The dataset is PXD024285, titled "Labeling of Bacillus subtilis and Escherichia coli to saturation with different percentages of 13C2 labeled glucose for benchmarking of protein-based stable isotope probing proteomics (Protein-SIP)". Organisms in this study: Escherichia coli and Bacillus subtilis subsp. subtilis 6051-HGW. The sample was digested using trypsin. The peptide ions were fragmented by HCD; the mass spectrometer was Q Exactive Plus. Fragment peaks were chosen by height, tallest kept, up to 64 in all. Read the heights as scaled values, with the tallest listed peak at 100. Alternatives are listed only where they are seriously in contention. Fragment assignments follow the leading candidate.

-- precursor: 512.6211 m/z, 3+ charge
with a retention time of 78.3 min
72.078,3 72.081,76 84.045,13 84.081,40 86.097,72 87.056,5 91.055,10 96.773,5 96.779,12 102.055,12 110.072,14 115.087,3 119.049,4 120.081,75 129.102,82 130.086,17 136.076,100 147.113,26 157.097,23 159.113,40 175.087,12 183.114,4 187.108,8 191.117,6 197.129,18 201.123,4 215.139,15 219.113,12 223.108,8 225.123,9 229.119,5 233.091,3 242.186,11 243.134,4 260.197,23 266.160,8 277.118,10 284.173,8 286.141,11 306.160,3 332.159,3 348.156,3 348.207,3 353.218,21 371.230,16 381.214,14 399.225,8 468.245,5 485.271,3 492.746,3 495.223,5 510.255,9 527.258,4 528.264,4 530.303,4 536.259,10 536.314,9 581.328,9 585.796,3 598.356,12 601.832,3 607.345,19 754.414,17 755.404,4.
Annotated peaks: y1 (147.11), y2 (260.20), y4 (536.31), y5 (607.35), y6 (754.41), b2 (242.19), b3 (371.23), b5 (598.36), b6(2+) (348.21), y1-H2O (129.10), y1-NH3 (130.09), b3-H2O (353.22), b5-NH3 (581.33), internal PSF (332.16), internal AFE (348.16), internal KEIN (485.27), internal FAFE (495.22), imm. E-H2O (84.05), imm. K-NH3 (84.08), imm. L/I (86.10), imm. N (87.06), imm. E (102.06), imm. F (120.08)
Sequence: LKEINPSFAFEIK
Confidence: 0.99
Other contenders: none close
Elemental formula: C73H114N16O20 | Calculated mass: 1534.8395 Da | Mass error: +1.3 ppm | Matched intensity: 49% | Protein: Porphobilinogen deaminase (hemC, P16616) | Species: Bacillus subtilis